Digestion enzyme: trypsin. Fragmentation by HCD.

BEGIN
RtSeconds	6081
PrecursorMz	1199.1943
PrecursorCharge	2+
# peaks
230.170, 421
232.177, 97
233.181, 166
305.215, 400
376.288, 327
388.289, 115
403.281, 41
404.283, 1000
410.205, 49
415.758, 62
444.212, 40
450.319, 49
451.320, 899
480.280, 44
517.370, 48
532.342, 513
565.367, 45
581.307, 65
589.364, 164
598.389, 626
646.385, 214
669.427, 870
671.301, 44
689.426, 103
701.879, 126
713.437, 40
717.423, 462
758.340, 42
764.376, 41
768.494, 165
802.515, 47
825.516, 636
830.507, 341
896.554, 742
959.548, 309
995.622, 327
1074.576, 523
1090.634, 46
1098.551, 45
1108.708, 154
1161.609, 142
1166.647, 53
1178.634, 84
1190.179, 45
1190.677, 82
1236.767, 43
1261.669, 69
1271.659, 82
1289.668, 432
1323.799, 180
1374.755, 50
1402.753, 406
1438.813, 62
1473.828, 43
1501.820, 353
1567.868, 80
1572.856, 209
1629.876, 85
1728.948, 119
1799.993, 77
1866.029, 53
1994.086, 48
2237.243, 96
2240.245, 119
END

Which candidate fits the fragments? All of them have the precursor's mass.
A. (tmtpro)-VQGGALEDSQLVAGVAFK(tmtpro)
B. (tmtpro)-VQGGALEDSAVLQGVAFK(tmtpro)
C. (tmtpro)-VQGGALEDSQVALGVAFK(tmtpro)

(tmtpro)-VQGGALEDSQLVAGVAFK(tmtpro), listed as A.

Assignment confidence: good
Assignments: b1 (404.283), y1 (451.320), y3 (669.427), y6 (896.554), y5 (825.516), y2 (598.389), b8 (1074.576), b2 (532.342), b5 (717.423), b10 (1289.668), b11 (1402.753), whole tag (305.215), b12 (1501.820), b6 (830.507), a1 (376.288), y7 (995.622), b7 (959.548), b4 (646.385), b13 (1572.856), y10 (1323.799), y4 (768.494), b3 (589.364), y8 (1108.708), b9 (1161.609), b15 (1728.948), a5 (689.426), b14 (1629.876), prec-NH3++ (1190.677), b10-H2O (1271.659), y12 (1567.868), b16 (1799.993), a10 (1261.669), y11 (1438.813), y16 (1866.029), a11 (1374.755), y17 (1994.086), a6 (802.515), prec-H2O++ (1190.179), y9 (1236.767), a12 (1473.828), int DSQL (444.212)